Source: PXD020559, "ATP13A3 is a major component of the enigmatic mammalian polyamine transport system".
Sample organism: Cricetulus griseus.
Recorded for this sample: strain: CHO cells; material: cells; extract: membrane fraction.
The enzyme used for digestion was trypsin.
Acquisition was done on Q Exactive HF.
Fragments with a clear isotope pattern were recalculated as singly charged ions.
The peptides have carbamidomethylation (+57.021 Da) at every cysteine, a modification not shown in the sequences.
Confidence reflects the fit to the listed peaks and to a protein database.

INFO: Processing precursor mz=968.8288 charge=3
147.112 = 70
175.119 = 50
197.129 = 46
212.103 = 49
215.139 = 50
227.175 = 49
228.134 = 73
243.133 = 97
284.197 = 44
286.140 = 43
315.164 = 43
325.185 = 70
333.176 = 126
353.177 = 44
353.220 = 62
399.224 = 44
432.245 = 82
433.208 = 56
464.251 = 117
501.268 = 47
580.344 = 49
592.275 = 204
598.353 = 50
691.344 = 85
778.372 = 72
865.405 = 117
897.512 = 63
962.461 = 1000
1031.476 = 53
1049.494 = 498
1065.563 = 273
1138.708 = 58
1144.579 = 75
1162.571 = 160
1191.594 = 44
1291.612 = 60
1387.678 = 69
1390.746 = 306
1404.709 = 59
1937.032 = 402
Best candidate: GIINSILAQSCTEILELSPSSVCVGEK [confident, 99%]
Modified residues: only the fixed ones; Elemental formula: C123H210N32O44S2; Error: +0.9 ppm; Bonds covered: 15 of 26; Neutral mass: 2903.465 Da; Order not shown by the fragments: G1-I3, N4-I6, L7-E13, G25-E26
Annotated peaks:
147.112 = 70 y1
175.119 = 50 unknown
197.129 = 46 unknown
212.103 = 49 unknown
215.139 = 50 internal EI-CO
227.175 = 49 internal II
228.134 = 73 internal IN
243.133 = 97 internal EI
284.197 = 44 b3
286.140 = 43 internal VGE
315.164 = 43 y3-H2O
325.185 = 70 unknown
333.176 = 126 y3
353.177 = 44 unknown
353.220 = 62 unknown
399.224 = 44 unknown
432.245 = 82 y4
433.208 = 56 y8(2+)
464.251 = 117 unknown
501.268 = 47 unknown
580.344 = 49 b6-H2O
592.275 = 204 y5
598.353 = 50 b6
691.344 = 85 y6
778.372 = 72 y7
865.405 = 117 y8
897.512 = 63 unknown
962.461 = 1000 y9
1031.476 = 53 y10-H2O
1049.494 = 498 y10
1065.563 = 273 unknown
1138.708 = 58 unknown
1144.579 = 75 y11-H2O
1162.571 = 160 y11
1191.594 = 44 unknown
1291.612 = 60 y12
1387.678 = 69 b13
1390.746 = 306 unknown
1404.709 = 59 y13
1937.032 = 402 unknown